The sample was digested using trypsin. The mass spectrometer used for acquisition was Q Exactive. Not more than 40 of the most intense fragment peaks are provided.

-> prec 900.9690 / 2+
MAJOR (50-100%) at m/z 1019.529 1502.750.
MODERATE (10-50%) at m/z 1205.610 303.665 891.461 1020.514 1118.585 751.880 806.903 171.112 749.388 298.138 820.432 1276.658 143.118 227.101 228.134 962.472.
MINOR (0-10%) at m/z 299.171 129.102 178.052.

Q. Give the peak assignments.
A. y7 = 749.388; y8 = 820.432; y9 = 891.461; y11 = 1019.529; y12 = 1118.585; y13 = 1205.610; y14 = 1276.658; y16 = 1502.750; y16 2+ = 751.880; b2 = 171.112; b3 = 299.171; y17-H2O 2+ = 806.903; a2 = 143.118; int(PE) = 227.101; int(VQ) = 228.134; int(PEA) = 298.138

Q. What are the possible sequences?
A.
1. AVQPEASVGAAAGEFGLAR	high, 99%

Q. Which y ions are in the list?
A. y7, y8, y9, y11, y12, y13, y14 and y16.

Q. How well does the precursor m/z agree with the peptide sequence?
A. Error in ppm: +3.8 (calculated m/z 900.9656).